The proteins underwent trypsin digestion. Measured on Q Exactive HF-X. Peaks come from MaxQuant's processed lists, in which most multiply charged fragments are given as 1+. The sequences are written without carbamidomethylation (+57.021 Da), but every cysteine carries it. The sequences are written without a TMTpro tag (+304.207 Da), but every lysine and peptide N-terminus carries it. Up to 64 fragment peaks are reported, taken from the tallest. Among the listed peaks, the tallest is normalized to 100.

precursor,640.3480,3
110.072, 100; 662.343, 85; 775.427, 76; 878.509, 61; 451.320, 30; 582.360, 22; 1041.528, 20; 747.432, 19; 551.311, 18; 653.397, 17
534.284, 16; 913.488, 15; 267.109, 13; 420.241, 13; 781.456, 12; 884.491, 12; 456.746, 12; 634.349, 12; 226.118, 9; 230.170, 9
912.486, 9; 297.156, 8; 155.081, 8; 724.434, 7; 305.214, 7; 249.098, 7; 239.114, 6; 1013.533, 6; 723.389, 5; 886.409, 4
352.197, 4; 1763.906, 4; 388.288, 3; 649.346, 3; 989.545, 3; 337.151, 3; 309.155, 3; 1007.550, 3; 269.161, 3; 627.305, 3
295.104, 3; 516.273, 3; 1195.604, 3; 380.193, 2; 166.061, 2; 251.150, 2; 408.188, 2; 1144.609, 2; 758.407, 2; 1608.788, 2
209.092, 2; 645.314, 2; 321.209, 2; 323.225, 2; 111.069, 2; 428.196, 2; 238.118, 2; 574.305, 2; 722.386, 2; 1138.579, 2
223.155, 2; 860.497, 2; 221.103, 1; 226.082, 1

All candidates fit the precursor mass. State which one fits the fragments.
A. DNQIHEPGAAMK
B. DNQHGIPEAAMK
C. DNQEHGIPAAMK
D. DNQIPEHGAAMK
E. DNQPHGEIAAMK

Final answer: A, DNQIHEPGAAMK.

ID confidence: 0.99
Matched peaks: 110.072 = H immonium, 662.343 = b3, 775.427 = b4, 878.509 = y6, 451.320 = y1, 582.360 = y2, 1041.528 = b6, 747.432 = a4, 653.397 = y3, 534.284 = b2, 267.109 = int(HE), 420.241 = b1, 781.456 = y5, 884.491 = a5, 456.746 = b5^2, 634.349 = p-18^3, 226.118 = int(PGA), 912.486 = b5, 297.156 = int(PGAA), 155.081 = int(PG), 724.434 = y4, 305.214 = intact tag, 249.098 = int(HE-18), 239.114 = int(HE-28), 1013.533 = a6, 989.545 = y7-18, 1007.550 = y7, 516.273 = b2-18, 1195.604 = b8, 380.193 = int(IHE), 251.150 = int(IH), 1144.609 = y8, 758.407 = b4-17, 645.314 = b3-17, 428.196 = int(PGAAM), 1138.579 = b7, 223.155 = int(IH-28)